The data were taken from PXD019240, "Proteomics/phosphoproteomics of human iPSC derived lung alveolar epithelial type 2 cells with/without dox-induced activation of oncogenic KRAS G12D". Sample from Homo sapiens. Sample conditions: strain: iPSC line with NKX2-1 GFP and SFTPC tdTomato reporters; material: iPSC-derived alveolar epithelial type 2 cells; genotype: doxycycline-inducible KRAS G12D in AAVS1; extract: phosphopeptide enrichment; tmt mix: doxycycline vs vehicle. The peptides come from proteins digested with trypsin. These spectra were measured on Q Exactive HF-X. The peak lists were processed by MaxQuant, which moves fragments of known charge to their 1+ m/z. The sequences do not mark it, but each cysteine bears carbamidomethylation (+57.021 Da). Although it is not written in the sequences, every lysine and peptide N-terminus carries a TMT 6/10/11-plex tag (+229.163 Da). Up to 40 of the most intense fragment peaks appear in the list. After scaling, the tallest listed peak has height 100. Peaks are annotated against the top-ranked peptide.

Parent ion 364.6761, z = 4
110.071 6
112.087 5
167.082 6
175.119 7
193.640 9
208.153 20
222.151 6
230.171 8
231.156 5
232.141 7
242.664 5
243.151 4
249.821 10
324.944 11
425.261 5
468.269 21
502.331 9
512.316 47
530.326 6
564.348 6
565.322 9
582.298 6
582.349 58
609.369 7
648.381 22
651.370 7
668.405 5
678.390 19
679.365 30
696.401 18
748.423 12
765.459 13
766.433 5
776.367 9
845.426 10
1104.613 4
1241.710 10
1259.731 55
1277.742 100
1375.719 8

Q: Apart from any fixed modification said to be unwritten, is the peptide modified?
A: Yes. To be listed: phosphorylation on S3 and phosphorylation on S5.

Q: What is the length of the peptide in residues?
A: 10 residues.

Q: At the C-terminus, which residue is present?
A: Arginine [R].

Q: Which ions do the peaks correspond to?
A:
175.119 y1
232.141 y2
243.151 y4^2
582.349 y5
193.640 b1^2
222.151 b2^2
468.269 y4-NH3
565.322 y5-NH3
651.370 y6-H3PO4
748.423 y7-H3PO4
512.316 b3-H3PO4
609.369 b4-H3PO4
776.367 b5-H3PO4
582.298 a3
112.087 R-NH3 immonium
230.171 tag ion

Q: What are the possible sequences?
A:
1. RGS[Phospho]PS[Phospho]PPRGR - 99%

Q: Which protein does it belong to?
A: Zinc finger protein 318 (ZNF318, Q5VUA4), residues 87 to 96.

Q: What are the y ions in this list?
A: y1, y2, y4 and y5.

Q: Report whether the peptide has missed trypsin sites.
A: 2 altogether: after R1 and R8.

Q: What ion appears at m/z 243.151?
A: Identity of m/z 243.151: y4^2 - the last 4 residues (PRGR), charge 2+.